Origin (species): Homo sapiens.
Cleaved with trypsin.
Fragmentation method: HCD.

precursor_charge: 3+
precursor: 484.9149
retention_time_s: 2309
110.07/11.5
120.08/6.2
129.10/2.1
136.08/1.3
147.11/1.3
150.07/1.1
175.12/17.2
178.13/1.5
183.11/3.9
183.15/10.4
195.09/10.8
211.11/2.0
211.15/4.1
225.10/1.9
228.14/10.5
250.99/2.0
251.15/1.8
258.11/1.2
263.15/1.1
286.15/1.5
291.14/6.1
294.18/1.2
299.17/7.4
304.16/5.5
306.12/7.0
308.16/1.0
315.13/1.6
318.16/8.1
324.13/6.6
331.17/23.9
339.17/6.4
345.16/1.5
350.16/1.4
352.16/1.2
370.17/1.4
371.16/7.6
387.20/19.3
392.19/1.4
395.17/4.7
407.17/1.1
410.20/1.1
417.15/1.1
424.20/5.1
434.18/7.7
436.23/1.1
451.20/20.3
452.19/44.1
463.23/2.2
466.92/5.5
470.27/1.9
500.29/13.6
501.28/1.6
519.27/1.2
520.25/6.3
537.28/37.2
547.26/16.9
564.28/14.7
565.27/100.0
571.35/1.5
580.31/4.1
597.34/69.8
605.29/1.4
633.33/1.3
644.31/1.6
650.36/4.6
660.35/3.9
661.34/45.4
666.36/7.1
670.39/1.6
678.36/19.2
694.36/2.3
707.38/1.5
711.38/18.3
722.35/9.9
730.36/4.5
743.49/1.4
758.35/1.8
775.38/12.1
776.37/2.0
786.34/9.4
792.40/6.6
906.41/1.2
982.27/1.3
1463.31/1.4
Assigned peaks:
- y1, 175.12
- y2, 304.16
- y3, 451.20
- y4, 564.28
- y5, 661.34
- y5++, 331.17
- y6, 775.38
- y8++, 501.28
- b2, 195.09
- b3, 324.13
- b4, 395.17
- b5, 452.19
- b6, 565.27
- b7, 678.36
- b8, 792.40
- y2-H2O, 286.15
- y3-CH4SO, 387.20
- y4-CH4SO, 500.29
- y5-CH4SO, 597.34
- y5-NH3, 644.31
- y5-CH4SO++, 299.17
- y6-CH4SO, 711.38
- y6-NH3, 758.35
- b3-H2O, 306.12
- b5-H2O, 434.18
- b6-H2O, 547.26
- b7-H2O, 660.35
- a5, 424.20
- a6, 537.28
- a7, 650.36
- int(PI-CO), 183.15
- int(PI), 211.15
- int(LN), 228.14
- int(GEA), 258.11
- int(GEAG), 315.13
- H immonium, 110.07
Call: HGEAGILNPIM(ox)ER
Confidence in the match: almost certain
Theoretical neutral mass: 1451.7191 Da | Mass error: +2.6 ppm | Intensity explained: 81% | Bond coverage: 11 of 12 | Protein match: Lebercilin (LCA5, Q86VQ0) | Protein's organism: Homo sapiens | Stretches of unproven order: H1-G2